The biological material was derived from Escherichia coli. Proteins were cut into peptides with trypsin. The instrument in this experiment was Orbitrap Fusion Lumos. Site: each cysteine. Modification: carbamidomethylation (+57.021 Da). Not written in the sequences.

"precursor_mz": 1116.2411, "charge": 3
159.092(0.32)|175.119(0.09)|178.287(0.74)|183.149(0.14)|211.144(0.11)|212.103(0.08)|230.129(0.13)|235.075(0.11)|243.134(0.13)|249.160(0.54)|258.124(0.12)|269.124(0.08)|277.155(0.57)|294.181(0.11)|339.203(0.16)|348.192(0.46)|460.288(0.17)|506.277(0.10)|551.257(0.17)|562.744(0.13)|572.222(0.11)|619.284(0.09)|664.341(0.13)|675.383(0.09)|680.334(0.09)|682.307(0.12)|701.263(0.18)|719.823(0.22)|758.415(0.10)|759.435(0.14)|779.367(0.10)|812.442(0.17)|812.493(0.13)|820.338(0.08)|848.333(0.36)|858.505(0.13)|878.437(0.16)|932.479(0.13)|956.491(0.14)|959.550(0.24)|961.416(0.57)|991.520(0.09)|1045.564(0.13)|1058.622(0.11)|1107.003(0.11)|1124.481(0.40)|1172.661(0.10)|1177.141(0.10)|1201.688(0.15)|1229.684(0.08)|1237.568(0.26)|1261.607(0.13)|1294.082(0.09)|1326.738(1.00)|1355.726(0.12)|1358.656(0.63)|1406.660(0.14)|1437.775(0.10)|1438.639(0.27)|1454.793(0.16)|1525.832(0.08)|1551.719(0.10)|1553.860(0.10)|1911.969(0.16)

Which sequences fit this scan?
(-17.03)-QHGHEEFIYLSGGILEVQPGNVTVLADTAIR
Chance of being right: 99%

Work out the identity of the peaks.
175.119: y1 | 243.134: internal-LE | 249.160: internal-IY-CO | 269.124: internal-PGN | 277.155: internal-IY | 460.288: y4 | 562.744: b9^2 | 572.222: b5 | 619.284: b10^2 | 682.307: b12-H2O^2 | 701.263: b6 | 719.823: b13^2 | 759.435: y7 | 820.338: a7 | 848.333: b7 | 858.505: y8 | 959.550: y9 | 961.416: b8 | 1058.622: y10 | 1124.481: b9 | 1172.661: y11 | 1229.684: y12 | 1237.568: b10 | 1326.738: y13 | 1437.775: y14-NH3 | 1438.639: b13 | 1454.793: y14 | 1551.719: b14 | 1553.860: y15